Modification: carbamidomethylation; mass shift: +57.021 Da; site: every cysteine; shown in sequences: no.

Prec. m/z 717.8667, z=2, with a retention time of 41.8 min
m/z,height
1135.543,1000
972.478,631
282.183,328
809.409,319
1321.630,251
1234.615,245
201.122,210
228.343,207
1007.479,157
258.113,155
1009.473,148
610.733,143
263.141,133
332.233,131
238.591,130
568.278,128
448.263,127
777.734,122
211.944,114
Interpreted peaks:
  201.122 b2
  263.141 internal VY
  282.183 b3-H2O
  332.233 y3
  568.278 y9++
  809.409 y7
  972.478 y8
  1135.543 y9
  1234.615 y10
  1321.630 y11
Potential peptides:
1) ISVYYNEAYGKK | 99%
Molecular formula: C67H99N15O20; Bond coverage: 6 of 11; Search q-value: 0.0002; Protein match: Tubulin beta-1 chain (Tubb1, A2AQ07); Position in protein: 47-58; Protein's organism: Mus musculus; Observed mass: 1433.719 Da; Residues the ladder does not order: N6-Y9, G10-K12

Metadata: Organism of origin: Mus musculus. Conditions of this sample: material: platelet lysate; extract: HILIC glycopeptide enrichment of tryptic peptides. The peptides result from digestion with trypsin. Setup: Orbitrap Exploris 480, HCD.